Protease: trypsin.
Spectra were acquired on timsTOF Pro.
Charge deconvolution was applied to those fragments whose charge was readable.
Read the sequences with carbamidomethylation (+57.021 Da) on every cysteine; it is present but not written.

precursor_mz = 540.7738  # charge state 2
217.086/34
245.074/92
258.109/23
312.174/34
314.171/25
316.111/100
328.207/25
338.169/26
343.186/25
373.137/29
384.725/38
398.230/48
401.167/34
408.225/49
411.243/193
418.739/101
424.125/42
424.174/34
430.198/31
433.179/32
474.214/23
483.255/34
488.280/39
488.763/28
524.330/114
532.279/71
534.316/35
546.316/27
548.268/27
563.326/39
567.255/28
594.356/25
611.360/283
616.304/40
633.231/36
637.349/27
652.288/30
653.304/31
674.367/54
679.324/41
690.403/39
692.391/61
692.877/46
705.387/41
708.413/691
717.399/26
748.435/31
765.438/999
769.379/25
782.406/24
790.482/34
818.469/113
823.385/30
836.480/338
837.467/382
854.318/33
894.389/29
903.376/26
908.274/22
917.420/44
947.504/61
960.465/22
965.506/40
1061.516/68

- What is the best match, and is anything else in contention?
  1. DEAGPSIVHR [99%]

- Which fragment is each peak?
    312.17 y2
  411.24 y3
  524.33 y4
  611.36 y5
  708.41 y6
  765.44 y7
  836.48 y8
  418.74 y8++
  965.51 y9
  483.26 y9++
  245.07 b2
  316.11 b3
  373.14 b4
  769.38 b8
  690.40 y6-H2O
  818.47 y8-H2O
  947.50 y9-H2O
  652.29 b7-H2O
  217.09 a2
  258.11 int EAG

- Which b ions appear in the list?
  b2, b3, b4 and b8.

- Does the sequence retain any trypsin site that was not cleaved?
  No.

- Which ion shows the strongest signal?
  mz=765.438; ion=y7; description=the last 7 residues (GPSIVHR), charge 1+

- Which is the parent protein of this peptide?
  Actin, alpha skeletal muscle (ACTA1, P68133), residues 365 to 374; the same sequence is also encoded elsewhere (other genes: 3).